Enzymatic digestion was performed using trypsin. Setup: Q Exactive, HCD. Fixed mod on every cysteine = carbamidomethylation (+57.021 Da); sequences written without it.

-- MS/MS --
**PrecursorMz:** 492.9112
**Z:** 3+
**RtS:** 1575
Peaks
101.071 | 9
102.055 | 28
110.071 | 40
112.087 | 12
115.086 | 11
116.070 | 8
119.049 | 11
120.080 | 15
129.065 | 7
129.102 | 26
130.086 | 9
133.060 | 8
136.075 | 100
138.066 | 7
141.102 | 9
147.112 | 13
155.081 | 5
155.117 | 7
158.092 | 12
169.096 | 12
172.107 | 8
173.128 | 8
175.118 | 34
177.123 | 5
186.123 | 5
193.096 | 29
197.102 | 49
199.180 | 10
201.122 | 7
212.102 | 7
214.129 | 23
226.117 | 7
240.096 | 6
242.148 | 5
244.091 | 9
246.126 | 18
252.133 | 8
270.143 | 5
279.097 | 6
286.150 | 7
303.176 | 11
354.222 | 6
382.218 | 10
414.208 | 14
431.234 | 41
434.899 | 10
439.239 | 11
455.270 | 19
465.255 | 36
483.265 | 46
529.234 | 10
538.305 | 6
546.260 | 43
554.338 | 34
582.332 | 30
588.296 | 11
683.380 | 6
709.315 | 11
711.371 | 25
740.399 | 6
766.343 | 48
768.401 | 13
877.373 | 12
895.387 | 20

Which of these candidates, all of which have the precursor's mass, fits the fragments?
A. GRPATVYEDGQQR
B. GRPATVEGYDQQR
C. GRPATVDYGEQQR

(B)
Looking at matched b and y ions, we get 8 for A, 12 for B and 8 for C.

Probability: 0.99
Fragment matches: 175.118 (y1) | 303.176 (y2) | 431.234 (y3) | 546.260 (y4) | 766.343 (y6) | 895.387 (y7) | 214.129 (b2) | 382.218 (b4) | 483.265 (b5) | 582.332 (b6) | 711.371 (b7) | 768.401 (b8) | 158.092 (y1-17) | 286.150 (y2-17) | 414.208 (y3-17) | 529.234 (y4-17) | 877.373 (y7-18) | 197.102 (b2-17) | 465.255 (b5-18) | 354.222 (a4) | 455.270 (a5) | 554.338 (a6) | 683.380 (a7) | 740.399 (a8) | 141.102 (internal-PA-28) | 169.096 (internal-PA) | 173.128 (internal-TV-28) | 201.122 (internal-TV) | 244.091 (internal-DQ) | 252.133 (internal-PAT-18) | 270.143 (internal-PAT) | 279.097 (internal-YD) | 101.071 (imm Q) | 102.055 (imm E) | 112.087 (imm R-17) | 136.075 (imm Y)